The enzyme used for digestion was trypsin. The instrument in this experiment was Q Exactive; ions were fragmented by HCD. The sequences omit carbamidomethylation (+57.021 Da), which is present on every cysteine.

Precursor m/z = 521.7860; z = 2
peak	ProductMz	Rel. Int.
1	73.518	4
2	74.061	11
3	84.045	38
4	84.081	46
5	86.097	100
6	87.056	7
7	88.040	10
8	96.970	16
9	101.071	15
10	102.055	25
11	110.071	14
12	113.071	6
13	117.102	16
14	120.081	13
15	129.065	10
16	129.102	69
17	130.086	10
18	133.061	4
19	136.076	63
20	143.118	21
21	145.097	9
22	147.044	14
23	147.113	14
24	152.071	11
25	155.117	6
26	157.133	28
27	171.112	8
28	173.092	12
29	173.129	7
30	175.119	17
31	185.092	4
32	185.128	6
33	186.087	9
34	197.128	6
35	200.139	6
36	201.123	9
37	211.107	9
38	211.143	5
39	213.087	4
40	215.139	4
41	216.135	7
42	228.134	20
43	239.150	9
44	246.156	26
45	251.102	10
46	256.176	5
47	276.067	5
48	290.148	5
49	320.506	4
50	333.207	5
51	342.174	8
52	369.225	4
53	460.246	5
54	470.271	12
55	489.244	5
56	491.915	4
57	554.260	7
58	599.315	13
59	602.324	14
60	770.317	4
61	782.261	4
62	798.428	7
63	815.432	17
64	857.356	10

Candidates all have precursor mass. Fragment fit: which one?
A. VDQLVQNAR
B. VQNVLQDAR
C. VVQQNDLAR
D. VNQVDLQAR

Which one? B, VQNVLQDAR. Matched b and y ions per candidate: 2 for A, 7 for B, 2 for C and 4 for D.

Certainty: 0.99
Fragment ions: 84.045 = Q-NH3 immonium | 86.097 = L/I immonium | 87.056 = N immonium | 88.040 = D immonium | 101.071 = Q immonium | 175.119 = y(1) | 200.139 = a(2) | 211.107 = b(2)-NH3 | 228.134 = b(2) | 246.156 = y(2) | 342.174 = b(3) | 489.244 = y(4) | 602.324 = y(5) | 815.432 = y(7)